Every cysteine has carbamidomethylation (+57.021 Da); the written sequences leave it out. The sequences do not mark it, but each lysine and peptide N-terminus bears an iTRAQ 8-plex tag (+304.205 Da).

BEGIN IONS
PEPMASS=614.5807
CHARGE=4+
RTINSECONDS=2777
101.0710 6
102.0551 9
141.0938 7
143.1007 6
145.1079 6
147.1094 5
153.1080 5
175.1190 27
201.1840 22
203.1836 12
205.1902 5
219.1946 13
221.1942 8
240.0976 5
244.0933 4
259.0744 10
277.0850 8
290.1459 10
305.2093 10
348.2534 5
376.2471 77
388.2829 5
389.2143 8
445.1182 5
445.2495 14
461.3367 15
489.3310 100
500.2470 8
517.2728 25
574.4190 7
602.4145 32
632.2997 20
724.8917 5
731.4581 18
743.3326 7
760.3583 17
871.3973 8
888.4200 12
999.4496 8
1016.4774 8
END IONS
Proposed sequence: ALIEM[Oxidation]EKQQQDQVDR
Match confidence: 0.99
Theoretical neutral mass: 2454.2998 Da; Mass error: -2.5 ppm; Explained intensity: 80%; Bond coverage: 13 of 14; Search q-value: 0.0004; Measured neutral mass: 2454.294 Da; Stretches of unproven order: M5-E6
Ion assignments:
- y1, 175.12
- y2, 290.15
- y3, 389.21
- y4, 517.27
- y5, 632.30
- y6, 760.36
- y7, 888.42
- y8, 1016.48
- y9^2, 724.89
- b1, 376.25
- b2, 489.33
- b3, 602.41
- b4, 731.46
- y4-NH3, 500.25
- y6-NH3, 743.33
- y7-NH3, 871.40
- y8-NH3, 999.45
- a1, 348.25
- a2, 461.34
- a3, 574.42
- internal QD, 244.09
- internal EM[Oxidation]-H2O, 259.07
- internal EM[Oxidation], 277.09
- Q immonium, 101.07
- E immonium, 102.06
- whole tag, 305.21

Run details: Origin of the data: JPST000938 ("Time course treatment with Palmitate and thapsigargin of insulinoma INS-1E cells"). The sample under study is from Rattus rattus. Recorded for this sample: material: INS-1E insulinoma cells; strain: INS-1E. Cleavage enzyme: trypsin. Precursors were fragmented using HCD; instrument: LTQ Orbitrap Velos.